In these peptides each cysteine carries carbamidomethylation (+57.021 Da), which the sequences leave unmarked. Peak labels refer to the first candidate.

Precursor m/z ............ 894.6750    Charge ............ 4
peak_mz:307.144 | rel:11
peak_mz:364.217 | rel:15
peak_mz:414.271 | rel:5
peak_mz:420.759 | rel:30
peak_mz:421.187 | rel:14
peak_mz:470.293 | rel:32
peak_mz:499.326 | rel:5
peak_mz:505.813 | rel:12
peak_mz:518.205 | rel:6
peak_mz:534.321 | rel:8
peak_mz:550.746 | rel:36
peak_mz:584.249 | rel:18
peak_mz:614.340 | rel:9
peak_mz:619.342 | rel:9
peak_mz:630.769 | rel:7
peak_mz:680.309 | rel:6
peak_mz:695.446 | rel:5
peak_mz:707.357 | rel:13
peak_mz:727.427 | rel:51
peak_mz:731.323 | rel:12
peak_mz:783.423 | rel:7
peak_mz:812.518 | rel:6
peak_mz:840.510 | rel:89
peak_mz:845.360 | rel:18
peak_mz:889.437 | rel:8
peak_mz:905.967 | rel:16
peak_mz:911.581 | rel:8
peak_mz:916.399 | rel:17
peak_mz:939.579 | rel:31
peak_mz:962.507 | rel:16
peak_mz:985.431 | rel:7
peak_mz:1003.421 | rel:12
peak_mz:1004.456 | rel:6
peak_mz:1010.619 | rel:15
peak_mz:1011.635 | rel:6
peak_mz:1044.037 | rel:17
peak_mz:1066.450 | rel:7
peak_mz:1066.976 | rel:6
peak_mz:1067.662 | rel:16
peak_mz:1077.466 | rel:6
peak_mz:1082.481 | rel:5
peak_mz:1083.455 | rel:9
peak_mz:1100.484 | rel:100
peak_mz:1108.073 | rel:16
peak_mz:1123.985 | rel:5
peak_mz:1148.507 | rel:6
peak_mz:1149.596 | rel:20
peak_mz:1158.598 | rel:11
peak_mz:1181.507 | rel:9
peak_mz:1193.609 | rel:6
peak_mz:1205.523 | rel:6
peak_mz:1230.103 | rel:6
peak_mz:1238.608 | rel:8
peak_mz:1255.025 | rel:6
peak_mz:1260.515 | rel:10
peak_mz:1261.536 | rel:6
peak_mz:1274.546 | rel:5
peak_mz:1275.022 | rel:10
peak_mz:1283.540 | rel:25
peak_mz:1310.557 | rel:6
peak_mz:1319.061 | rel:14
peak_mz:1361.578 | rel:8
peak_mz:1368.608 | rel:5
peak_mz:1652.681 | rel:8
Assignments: y2 = 307.144; b7(2+) = 364.217; b8(2+) = 420.759; y3 = 421.187; b9(2+) = 470.293; b10(2+) = 505.813; b11(2+) = 534.321; y9(2+) = 550.746; y4 = 584.249; b6 = 614.340; y10(2+) = 630.769; PSANFY internal = 680.309; b7 = 727.427; y5 = 731.323; a8 = 812.518; b8 = 840.510; y6 = 845.360; b18(2+) = 905.967; a9 = 911.581; y7 = 916.399; b9 = 939.579; b19(2+) = 962.507; y8-H2O = 985.431; y8 = 1003.421; b10 = 1010.619; b20(2+) = 1044.037; y9-H2O = 1082.481; y9-NH3 = 1083.455; y9 = 1100.484; b21(2+) = 1108.073; y19(2+) = 1123.985; b22-H2O(2+) = 1149.596; b22(2+) = 1158.598; y20(2+) = 1181.507; b23-NH3(2+) = 1230.103; b23(2+) = 1238.608; y21(2+) = 1255.025; y10 = 1260.515; y22-H2O(2+) = 1274.546; y22-NH3(2+) = 1275.022; y22(2+) = 1283.540; y23-NH3(2+) = 1310.557; y23(2+) = 1319.061; y11 = 1361.578; y24(2+) = 1368.608; y13 = 1652.681
Assignment: RPFGVGLLVAGFDDTGAHIYQTCPSANFYNCK (prob. 99%)
Modifications: only the fixed ones
Precursor error: -1.5 ppm
Bonds covered: 21 of 31
Precursor neutral mass: 3574.671 Da
Order taken from the database: R1-G6, D14-H18, C31-K32

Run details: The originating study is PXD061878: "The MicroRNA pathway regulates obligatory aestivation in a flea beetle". The sample is from Psylliodes chrysocephalus. Protease for the digest: trypsin. The instrument in this experiment was Q Exactive; ions were fragmented by HCD.